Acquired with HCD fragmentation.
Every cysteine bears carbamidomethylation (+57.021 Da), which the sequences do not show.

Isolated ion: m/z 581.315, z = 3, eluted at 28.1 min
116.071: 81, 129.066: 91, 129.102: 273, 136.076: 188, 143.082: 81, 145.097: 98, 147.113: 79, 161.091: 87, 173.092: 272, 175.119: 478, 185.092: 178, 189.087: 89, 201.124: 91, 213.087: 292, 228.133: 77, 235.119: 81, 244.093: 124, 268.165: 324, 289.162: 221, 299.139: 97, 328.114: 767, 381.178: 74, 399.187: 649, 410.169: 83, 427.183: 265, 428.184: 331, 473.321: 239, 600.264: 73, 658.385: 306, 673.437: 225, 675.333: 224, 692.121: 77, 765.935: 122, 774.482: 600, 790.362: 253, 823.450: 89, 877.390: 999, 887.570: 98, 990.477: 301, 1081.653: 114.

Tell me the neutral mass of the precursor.
M = (m/z − 1.00728) × 3 = 1740.923 Da.

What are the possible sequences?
{"PDDVPHGHITSLAVKR": "almost certain, 99%"}

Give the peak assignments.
{"175.12": "y1", "473.32": "y4", "673.44": "y6", "774.48": "y7", "887.57": "y8", "1081.65": "y10", "658.39": "y12(2+)", "213.09": "b2", "328.11": "b3", "427.18": "b4", "185.09": "a2", "399.19": "a4", "161.09": "int(TS-CO)", "189.09": "int(TS)", "201.12": "int(SL)", "235.12": "int(PH)"}

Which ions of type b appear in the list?
b2, b3 and b4.

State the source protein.
N-alpha-acetyltransferase 10 (NAA10, P41227), residues 64 to 79; the same sequence is also encoded elsewhere (other genes: 1).

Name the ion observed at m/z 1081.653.
m/z 1081.653 represents y10, namely the last 10 residues (GHITSLAVKR), charge 1+.